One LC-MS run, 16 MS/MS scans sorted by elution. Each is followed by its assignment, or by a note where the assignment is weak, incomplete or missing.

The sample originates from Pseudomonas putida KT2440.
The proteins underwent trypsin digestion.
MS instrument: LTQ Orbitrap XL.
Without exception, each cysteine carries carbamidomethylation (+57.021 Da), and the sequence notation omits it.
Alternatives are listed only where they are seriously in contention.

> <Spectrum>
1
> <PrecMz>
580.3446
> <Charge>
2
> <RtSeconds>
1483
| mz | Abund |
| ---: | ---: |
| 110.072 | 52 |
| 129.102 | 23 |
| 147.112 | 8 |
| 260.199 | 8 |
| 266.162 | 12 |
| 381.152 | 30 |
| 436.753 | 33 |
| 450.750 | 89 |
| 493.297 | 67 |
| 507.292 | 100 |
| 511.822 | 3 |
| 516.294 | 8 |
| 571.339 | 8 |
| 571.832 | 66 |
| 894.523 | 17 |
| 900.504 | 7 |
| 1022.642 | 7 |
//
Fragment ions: H immonium at 110.072, y1-H2O at 129.102, y1 at 147.112, y2 at 260.199, b2 at 266.162, b8++ at 450.750, b9++ at 507.292, y9++ at 511.822, parent-H2O++ at 571.339, parent-NH3++ at 571.832, y8 at 894.523, b8 at 900.504, y9 at 1022.642
ID: HKGRLNGHIK
Conf.: 90%
Mods: none | Elemental formula: C50H86N20O12 | Explained intensity: 74% | Cleavages seen: 4 of 9 | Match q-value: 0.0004 | Protein's organism: Pseudomonas putida

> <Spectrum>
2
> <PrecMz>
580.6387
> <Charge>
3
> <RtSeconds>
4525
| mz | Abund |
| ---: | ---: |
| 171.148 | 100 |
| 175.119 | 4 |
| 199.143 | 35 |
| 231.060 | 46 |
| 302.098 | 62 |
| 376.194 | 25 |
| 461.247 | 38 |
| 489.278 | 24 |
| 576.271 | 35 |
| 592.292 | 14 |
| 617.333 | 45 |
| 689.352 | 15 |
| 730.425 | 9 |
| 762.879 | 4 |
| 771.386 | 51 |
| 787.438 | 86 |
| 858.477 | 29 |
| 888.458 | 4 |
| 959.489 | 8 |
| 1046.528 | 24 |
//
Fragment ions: a2 at 171.148, y1 at 175.119, b2 at 199.143, y5 at 461.247, y6 at 576.271, y12++ at 592.292, y7 at 689.352, y16-NH3++ at 762.879, y16++ at 771.386, y9 at 888.458, y10 at 959.489, y11 at 1046.528
ID: VVSTVAHSAAQLDSGAAR
Conf.: 99%
Mods: none | Elemental formula: C72H122N24O26 | Explained intensity: 50% | Cleavages seen: 9 of 17 | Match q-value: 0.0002 | Protein's organism: Pseudomonas putida
Probable co-eluting peptide: DDAAGLQISNR/2 at m/z 580.29, with b2 at 231.060, b3 at 302.098, y3 at 376.194, y4 at 489.278, y5 at 617.333, y7 at 787.438, y8 at 858.477

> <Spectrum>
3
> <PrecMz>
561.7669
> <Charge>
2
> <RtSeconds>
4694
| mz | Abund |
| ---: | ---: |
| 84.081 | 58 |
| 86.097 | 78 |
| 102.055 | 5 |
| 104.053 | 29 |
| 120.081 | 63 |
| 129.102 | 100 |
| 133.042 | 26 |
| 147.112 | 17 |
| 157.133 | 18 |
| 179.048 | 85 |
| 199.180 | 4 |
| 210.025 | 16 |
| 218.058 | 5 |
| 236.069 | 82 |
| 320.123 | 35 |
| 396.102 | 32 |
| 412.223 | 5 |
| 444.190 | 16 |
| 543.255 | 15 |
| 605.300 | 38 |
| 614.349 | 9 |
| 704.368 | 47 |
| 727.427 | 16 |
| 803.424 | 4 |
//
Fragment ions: K-NH3 immonium at 84.081, L/I immonium at 86.097, C(cam) immonium at 133.042, y1 at 179.048, y2-H2O at 218.058, y2 at 236.069, y3 at 396.102, b6 at 614.349, b7 at 727.427
ID: KVIDSALCGC
Conf.: 45%
Other possibilities: KVLDSALCGC, 45%
Mass alone cannot separate the I and L versions.

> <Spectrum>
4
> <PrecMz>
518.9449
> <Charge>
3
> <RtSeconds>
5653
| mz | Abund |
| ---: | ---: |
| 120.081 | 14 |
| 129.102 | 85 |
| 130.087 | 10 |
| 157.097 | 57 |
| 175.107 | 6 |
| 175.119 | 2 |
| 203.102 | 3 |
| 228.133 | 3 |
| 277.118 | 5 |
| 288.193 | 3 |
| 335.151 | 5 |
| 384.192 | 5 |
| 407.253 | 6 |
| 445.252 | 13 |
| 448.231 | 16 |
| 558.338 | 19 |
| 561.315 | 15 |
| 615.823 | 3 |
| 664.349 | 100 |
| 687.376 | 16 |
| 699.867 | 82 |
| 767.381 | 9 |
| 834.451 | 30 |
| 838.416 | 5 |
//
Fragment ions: a2 at 129.102, b2 at 157.097, y1 at 175.119, b3 at 228.133, y2 at 335.151, y3 at 448.231, y4 at 561.315, y12++ at 615.823, y13++ at 664.349, y14++ at 699.867
ID: GVAPVRGGGAGDLLCR
Conf.: 90%
Mods: only the fixed ones | Elemental formula: C64H111N23O20S | Explained intensity: 72% | Cleavages seen: 7 of 15 | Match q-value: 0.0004 | Protein's organism: Pseudomonas putida

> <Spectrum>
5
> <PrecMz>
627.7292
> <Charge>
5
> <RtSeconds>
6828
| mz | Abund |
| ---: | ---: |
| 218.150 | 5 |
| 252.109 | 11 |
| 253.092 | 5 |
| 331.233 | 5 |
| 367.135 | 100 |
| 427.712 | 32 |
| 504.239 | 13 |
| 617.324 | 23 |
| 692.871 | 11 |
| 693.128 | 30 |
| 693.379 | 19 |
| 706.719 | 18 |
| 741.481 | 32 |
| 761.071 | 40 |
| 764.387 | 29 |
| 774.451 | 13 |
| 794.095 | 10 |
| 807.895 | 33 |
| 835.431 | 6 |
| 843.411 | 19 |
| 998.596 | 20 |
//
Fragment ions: y2 at 218.150, b3 at 252.109, int(HD) at 253.092, y3 at 331.233, b4 at 367.135, b8++ at 427.712, y19+++ at 706.719, y7 at 741.481, y20+++ at 761.071, y14++ at 774.451, y21+++ at 794.095, y9 at 998.596
ID: GGHDPYKVYAAYHQAVNHKEQPTVILAK
Conf.: 90%
Mods: none | Elemental formula: C143H216N40O40 | Explained intensity: 61% | Cleavages seen: 10 of 27 | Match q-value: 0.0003 | Protein's organism: Pseudomonas putida

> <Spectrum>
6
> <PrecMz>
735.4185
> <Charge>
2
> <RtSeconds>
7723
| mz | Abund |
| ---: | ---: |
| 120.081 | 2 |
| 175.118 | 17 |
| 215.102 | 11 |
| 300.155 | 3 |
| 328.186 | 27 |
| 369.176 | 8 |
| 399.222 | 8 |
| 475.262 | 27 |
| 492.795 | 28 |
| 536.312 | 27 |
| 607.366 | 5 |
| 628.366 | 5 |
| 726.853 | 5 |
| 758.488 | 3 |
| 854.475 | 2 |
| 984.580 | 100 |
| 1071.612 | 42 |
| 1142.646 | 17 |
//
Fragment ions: y1 at 175.118, b2 at 215.102, int(DLA) at 300.155, b3 at 328.186, int(PEAA) at 369.176, b4 at 399.222, y9++ at 492.795, y10++ at 536.312, y12++ at 628.366, y7 at 758.488, y9 at 984.580, y10 at 1071.612, y11 at 1142.646
ID: VDLASPEAASILKR
Conf.: 90%
Mods: none | Elemental formula: C64H112N18O21 | Explained intensity: 88% | Cleavages seen: 6 of 13 | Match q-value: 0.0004 | Protein's organism: Pseudomonas putida

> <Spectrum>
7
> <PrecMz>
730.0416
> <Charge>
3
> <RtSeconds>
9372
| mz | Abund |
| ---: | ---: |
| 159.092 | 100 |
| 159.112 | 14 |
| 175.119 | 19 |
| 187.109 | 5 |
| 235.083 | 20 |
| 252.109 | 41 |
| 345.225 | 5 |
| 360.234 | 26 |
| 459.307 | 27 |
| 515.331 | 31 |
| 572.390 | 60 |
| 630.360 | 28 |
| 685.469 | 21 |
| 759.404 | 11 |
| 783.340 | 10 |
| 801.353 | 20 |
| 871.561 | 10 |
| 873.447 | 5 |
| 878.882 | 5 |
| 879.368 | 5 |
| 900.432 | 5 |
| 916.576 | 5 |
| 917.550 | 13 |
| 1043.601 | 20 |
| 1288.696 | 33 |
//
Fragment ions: W immonium at 159.092, b2-NH3 at 235.083, b2 at 252.109, y3 at 360.234, y4 at 459.307, y5 at 572.390, y6 at 685.469, b7-H2O at 783.340, b7 at 801.353, y7 at 871.561, b8 at 900.432, y9 at 1043.601, y12 at 1288.696
ID: NHTEFTAVGSTGDWILVGRK
Conf.: 90%
Mods: none | Elemental formula: C97H150N28O30 | Explained intensity: 73% | Cleavages seen: 9 of 19 | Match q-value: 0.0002 | Protein's organism: Pseudomonas putida

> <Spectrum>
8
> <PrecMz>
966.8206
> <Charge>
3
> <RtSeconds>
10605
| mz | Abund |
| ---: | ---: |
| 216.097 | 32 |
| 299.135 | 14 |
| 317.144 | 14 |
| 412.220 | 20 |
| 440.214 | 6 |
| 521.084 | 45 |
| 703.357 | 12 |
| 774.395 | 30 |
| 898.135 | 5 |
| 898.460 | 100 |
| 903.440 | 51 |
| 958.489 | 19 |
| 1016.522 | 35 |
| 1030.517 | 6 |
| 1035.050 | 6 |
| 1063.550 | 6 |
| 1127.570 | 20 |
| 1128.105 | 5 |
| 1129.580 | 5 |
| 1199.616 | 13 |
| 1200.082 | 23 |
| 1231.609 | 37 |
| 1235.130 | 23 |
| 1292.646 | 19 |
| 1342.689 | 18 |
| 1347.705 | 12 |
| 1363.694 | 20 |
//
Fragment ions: b2 at 216.097, b3-H2O at 299.135, b3 at 317.144, b4-H2O at 412.220, y6 at 703.357, y7 at 774.395, y8 at 903.440, y9 at 1016.522, y18++ at 1035.050, y10-NH3 at 1127.570, y21++ at 1199.616, y11 at 1231.609, y22++ at 1235.130
ID: SQTLAAEEPEKLEQLSQLEAAQDELK
Conf.: 90%
Mods: none | Elemental formula: C123H204N32O48 | Explained intensity: 51% | Cleavages seen: 10 of 25 | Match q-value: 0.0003 | Protein's organism: Pseudomonas putida

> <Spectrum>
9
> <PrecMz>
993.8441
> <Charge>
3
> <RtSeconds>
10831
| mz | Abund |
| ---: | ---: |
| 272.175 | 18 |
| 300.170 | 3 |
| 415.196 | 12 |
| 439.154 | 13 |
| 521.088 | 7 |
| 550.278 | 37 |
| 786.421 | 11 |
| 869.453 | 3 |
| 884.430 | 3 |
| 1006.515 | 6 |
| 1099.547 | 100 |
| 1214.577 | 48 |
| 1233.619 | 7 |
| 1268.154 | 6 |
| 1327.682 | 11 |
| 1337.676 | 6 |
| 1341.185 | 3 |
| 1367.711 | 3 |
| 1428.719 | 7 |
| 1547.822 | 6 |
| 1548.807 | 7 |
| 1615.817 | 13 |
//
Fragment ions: a2 at 272.175, b2 at 300.170, b3 at 415.196, y9++ at 550.278, y6 at 786.421, b8 at 869.453, y7-NH3 at 884.430, y9 at 1099.547, y10 at 1214.577, y23++ at 1233.619, y12 at 1428.719
ID: WLDVGAQVKPGDTLATLDPTDQQNQLR
Conf.: 90%
Mods: none | Elemental formula: C129H207N37O44 | Explained intensity: 76% | Cleavages seen: 8 of 26 | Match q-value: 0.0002 | Protein's organism: Pseudomonas putida

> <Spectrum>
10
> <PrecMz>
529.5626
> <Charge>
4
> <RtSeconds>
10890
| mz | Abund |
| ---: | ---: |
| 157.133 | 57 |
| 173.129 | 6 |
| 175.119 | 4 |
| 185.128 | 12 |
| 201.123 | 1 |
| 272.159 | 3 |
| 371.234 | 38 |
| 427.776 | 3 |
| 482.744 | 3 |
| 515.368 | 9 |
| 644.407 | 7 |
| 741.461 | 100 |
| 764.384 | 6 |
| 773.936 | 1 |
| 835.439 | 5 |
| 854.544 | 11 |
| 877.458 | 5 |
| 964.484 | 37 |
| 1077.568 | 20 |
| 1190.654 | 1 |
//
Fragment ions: a2 at 157.133, int(IS-CO) at 173.129, y1 at 175.119, b2 at 185.128, int(IS) at 201.123, b3 at 272.159, y6++ at 371.234, y7++ at 427.776, y4 at 515.368, y5 at 644.407, y6 at 741.461, y14++ at 773.936, y7 at 854.544
ID: AISIALHGNAAEILPELVKR
Conf.: 90%
Mods: none | Elemental formula: C95H163N27O27 | Explained intensity: 77% | Cleavages seen: 8 of 19 | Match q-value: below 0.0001 | Protein's organism: Pseudomonas putida

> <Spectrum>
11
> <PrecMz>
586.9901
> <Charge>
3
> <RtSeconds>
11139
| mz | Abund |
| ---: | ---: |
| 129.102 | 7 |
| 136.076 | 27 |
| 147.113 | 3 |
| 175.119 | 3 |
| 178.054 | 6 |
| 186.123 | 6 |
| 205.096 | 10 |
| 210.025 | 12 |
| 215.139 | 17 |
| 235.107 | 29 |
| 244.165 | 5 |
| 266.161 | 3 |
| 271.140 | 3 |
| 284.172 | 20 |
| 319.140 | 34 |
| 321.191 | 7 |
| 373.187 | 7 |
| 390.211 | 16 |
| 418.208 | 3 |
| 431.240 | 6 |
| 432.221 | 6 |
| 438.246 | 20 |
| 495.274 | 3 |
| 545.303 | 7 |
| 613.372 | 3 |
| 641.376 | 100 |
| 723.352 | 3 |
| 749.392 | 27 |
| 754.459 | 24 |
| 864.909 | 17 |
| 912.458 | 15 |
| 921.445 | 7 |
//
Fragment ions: y1-H2O at 129.102, y1 at 147.113, b2 at 205.096, y2-H2O at 266.161, int(GNV) at 271.140, y2 at 284.172, b3 at 319.140, y5++ at 321.191, a4 at 390.211, b4 at 418.208, y3 at 431.240, int(PLFH) at 495.274, y5 at 641.376, y6 at 754.459
ID: FGNVLGSSGSVIPLFHK
Conf.: 99%
Mods: none | Elemental formula: C82H127N21O22 | Explained intensity: 52% | Cleavages seen: 8 of 16 | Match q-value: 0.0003 | Protein's organism: Pseudomonas putida

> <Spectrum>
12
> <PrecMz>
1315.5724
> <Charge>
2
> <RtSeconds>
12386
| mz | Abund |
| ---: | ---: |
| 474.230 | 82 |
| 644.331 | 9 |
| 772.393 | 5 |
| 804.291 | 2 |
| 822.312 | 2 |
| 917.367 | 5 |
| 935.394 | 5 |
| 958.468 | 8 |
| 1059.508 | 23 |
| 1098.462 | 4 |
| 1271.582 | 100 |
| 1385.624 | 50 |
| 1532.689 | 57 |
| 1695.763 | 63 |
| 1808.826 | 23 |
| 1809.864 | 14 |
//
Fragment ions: y4 at 474.230, y6 at 644.331, y7 at 772.393, b7-H2O at 804.291, b7 at 822.312, b8-H2O at 917.367, b8 at 935.394, y9 at 958.468, y10 at 1059.508, b9 at 1098.462, y12 at 1271.582, y13 at 1385.624, y14 at 1532.689, y15 at 1695.763, y16 at 1808.826
ID: SFNGDDWLYFNPDTGEQGLPSDR
Conf.: 90%
Mods: none | Elemental formula: C116H160N30O41 | Explained intensity: 97% | Cleavages seen: 10 of 22 | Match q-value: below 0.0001 | Protein's organism: Pseudomonas putida

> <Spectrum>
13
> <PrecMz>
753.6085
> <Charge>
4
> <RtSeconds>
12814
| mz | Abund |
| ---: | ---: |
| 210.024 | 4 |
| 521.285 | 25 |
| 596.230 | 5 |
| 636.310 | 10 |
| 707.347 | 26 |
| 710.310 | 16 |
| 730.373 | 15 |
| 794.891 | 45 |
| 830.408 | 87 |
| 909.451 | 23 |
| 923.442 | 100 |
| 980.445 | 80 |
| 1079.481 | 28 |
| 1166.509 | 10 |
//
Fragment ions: y5 at 521.285, y6 at 636.310, y7 at 707.347, b12++ at 730.373, b13++ at 794.891, b14++ at 830.408, b15++ at 923.442, y10 at 980.445, y11 at 1166.509
ID: TRPMRIEEFAVEEAWWGSEADGFAAR
Conf.: 90%
Mods: none | Elemental formula: C134H195N37O41S | Explained intensity: 84% | Cleavages seen: 8 of 25 | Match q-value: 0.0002 | Protein's organism: Pseudomonas putida

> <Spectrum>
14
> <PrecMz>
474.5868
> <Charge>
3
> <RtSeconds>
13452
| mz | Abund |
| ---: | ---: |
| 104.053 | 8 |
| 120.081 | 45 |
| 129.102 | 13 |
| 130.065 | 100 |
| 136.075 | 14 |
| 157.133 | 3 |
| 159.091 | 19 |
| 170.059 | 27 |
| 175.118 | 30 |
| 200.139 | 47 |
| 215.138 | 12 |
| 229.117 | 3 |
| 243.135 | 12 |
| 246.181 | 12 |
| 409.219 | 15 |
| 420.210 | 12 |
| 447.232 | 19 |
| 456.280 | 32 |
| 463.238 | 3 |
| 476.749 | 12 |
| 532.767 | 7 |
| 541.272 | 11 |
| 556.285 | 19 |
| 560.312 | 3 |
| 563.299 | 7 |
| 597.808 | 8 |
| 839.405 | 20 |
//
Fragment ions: M immonium at 104.053, F immonium at 120.081, y1 at 175.118, a2 at 200.139, int(LE-CO) at 215.138, int(LE) at 243.135, y6++ at 420.210, y7++ at 476.749, y8-NH3++ at 532.767, y8++ at 541.272, y4 at 563.299, y9++ at 597.808, y6 at 839.405
ID: NLLELFEKEMR
Conf.: 99%
Mods: none | Elemental formula: C63H104N16O19S | Explained intensity: 45% | Cleavages seen: 6 of 10 | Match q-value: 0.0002 | Protein's organism: Pseudomonas putida

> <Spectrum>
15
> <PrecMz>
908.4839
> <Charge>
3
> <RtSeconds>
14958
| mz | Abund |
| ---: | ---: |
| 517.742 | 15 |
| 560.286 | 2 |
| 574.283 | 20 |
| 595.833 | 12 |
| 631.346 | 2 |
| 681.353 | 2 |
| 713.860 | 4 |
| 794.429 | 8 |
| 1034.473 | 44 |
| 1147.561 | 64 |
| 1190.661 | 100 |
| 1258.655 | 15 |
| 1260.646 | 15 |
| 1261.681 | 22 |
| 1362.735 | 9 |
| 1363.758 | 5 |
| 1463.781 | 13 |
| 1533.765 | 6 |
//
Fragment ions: b8++ at 517.742, b9++ at 574.283, y10++ at 595.833, y11++ at 631.346, b11++ at 681.353, y6 at 794.429, b8 at 1034.473, b9 at 1147.561, y10 at 1190.661, b10 at 1260.646, y11 at 1261.681, y12 at 1362.735, y13 at 1463.781, b13 at 1533.765
ID: LEREYDLDLITTAPSVIYELELK
Conf.: 45%
Other possibilities: LEREYDLDLITTAPSVIYEIELK, 45%
Mass alone cannot separate the I and L versions.

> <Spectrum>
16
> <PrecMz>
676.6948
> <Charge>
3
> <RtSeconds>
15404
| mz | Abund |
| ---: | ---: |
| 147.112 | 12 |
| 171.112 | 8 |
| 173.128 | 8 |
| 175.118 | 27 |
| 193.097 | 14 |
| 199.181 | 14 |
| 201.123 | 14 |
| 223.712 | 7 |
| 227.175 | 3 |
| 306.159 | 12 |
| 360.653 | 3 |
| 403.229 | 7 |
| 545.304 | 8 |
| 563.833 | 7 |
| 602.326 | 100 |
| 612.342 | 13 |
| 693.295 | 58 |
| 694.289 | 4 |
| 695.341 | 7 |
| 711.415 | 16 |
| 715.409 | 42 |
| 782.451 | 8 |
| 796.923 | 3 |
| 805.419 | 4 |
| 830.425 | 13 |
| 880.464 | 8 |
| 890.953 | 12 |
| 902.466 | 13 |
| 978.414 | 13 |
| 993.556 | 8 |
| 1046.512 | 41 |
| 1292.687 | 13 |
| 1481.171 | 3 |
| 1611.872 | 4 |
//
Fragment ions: int(VA) at 171.112, y1 at 175.118, a2 at 201.123, y3 at 403.229, y5 at 545.304, y6 at 602.326, b5 at 612.342, b6 at 711.415, y7 at 715.409, b7 at 782.451, y8 at 830.425, y10 at 1046.512
ID: DLRQVVATVDTDLGAAIDR
Conf.: 99%
Mods: none | Elemental formula: C85H146N26O31 | Explained intensity: 56% | Cleavages seen: 10 of 18 | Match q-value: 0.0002 | Protein's organism: Pseudomonas putida